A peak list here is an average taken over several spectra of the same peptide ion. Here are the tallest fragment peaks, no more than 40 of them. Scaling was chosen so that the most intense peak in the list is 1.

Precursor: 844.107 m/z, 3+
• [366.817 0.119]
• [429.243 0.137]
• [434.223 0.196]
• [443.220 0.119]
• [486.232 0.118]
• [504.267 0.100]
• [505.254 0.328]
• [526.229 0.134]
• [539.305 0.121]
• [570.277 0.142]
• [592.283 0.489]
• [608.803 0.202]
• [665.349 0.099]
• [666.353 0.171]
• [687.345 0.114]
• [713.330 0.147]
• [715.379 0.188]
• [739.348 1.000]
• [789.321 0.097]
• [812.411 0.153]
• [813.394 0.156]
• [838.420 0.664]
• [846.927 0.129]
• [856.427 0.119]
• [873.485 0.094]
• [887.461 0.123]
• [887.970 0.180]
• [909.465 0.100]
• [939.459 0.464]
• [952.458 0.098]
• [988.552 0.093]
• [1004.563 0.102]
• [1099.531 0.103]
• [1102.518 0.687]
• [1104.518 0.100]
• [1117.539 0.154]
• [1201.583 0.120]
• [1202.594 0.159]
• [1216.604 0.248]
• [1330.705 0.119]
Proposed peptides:
* GDGLGAEIVGTFVLVYTVFSATDAK (prob. 99%)
Modified residues: none
Theoretical neutral mass: 2529.3003 Da
Matched intensity: 62%
Protein match: Aquaporin PIP1-5 (PIP1-5, Q9AR14)
Residues: 177-201
Protein's organism: Zea mays
Order not fixed by the main ion series: G1-I8, G10-F12, T22-K25
Labelled peaks: 434.223 y4, 505.254 y5, 592.283 y6, 739.348 y7, 838.420 y8, 939.459 y9, 1102.518 y10, 1201.583 y11, 909.465 y17++, 713.330 b8, 812.411 b9, 1117.539 b12, 1216.604 b13, 952.458 b11-H2O, 1099.531 b12-H2O, 1202.594 y11 M+1

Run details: The biological material was derived from Zea mays. The experiment used CID for fragmentation.